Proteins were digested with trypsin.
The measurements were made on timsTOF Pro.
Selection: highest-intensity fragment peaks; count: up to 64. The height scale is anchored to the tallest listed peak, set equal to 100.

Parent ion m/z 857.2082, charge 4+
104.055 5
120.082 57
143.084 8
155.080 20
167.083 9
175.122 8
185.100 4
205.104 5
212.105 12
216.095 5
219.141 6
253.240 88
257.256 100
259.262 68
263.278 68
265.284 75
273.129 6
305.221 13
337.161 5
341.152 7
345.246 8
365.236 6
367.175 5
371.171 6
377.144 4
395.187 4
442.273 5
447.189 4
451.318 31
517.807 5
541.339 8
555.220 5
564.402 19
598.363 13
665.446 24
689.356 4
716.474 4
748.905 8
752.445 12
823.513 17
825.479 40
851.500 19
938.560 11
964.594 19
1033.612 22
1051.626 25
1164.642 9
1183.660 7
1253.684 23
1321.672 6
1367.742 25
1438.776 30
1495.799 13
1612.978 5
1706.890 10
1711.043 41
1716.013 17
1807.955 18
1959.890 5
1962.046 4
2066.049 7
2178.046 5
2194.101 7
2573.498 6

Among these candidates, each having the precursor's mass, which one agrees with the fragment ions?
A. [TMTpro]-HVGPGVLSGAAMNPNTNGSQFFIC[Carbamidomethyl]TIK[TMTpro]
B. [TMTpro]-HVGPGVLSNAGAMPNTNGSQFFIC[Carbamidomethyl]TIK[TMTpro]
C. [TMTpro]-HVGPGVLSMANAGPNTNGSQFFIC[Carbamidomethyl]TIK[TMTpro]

C, namely [TMTpro]-HVGPGVLSMANAGPNTNGSQFFIC[Carbamidomethyl]TIK[TMTpro]. Matched b and y ions per candidate: 17 for A, 17 for B and 20 for C.

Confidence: 0.99
Peaks accounted for: imm(F) = 120.082 | y4 = 825.479 | y1 = 451.318 | b12 = 1438.776 | b11 = 1367.742 | b8 = 1051.626 | y3 = 665.446 | b10 = 1253.684 | b8-H2O = 1033.612 | y2 = 564.402 | b6 = 851.500 | b7 = 964.594 | b16 = 1807.955 | a6 = 823.513 | b13 = 1495.799 | b3 = 598.363 | b5 = 752.445 | y5 = 938.560 | b15 = 1706.890 | b9-H2O = 1164.642 | b2 = 541.339 | b19 = 2066.049 | b20 = 2194.101 | b1 = 442.273 | imm(M) = 104.055